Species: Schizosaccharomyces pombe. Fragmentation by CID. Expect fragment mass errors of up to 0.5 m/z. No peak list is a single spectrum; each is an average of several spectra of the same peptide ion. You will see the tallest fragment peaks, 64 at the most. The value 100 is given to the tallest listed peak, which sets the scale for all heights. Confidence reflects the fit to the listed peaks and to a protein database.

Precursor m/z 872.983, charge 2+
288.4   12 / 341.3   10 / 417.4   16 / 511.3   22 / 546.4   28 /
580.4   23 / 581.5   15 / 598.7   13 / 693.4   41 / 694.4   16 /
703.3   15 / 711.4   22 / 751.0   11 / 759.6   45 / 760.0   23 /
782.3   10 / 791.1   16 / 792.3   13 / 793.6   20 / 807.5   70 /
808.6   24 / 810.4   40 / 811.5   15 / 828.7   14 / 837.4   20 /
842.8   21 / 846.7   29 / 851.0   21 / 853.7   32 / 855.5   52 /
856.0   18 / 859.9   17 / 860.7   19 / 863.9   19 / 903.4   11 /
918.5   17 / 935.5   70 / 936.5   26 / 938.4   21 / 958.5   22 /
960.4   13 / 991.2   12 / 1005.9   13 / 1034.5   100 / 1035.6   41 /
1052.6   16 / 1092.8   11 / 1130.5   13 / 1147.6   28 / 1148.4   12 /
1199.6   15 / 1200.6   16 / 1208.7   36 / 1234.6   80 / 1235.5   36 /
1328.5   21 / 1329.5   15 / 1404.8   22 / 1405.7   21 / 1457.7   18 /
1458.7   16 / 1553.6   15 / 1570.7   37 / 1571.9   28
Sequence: NIIGISIVQNFEELR (prob. 0.99)
Mods: none
Chemical formula: C78H129N21O24
Theoretical neutral mass: 1743.9519 Da
Matched intensity: 63%
Bonds covered: 12 of 14
Organism: Schizosaccharomyces pombe
Identified fragments: 288.4: y2 | 341.3: b3 | 417.4: y3 | 511.3: b5 | 546.4: y4 | 580.4: b6-H2O | 693.4: y5 | 711.4: b7 | 759.6: y13^2+ | 793.6: b8-NH3 | 807.5: y6 | 808.6: y6 13C | 810.4: b8 | 811.5: b8 13C | 863.9: precursor-H2O^2+ | 918.5: y7-NH3 | 935.5: y7 | 936.5: y7 13C | 938.4: b9 | 1034.5: y8 | 1035.6: y8 13C | 1052.6: b10 | 1130.5: y9-NH3 | 1147.6: y9 | 1148.4: y9 13C | 1199.6: b11 | 1234.6: y10 | 1235.5: y10 13C | 1404.8: y12 | 1405.7: y12 13C | 1457.7: b13 | 1458.7: b13 13C | 1570.7: b14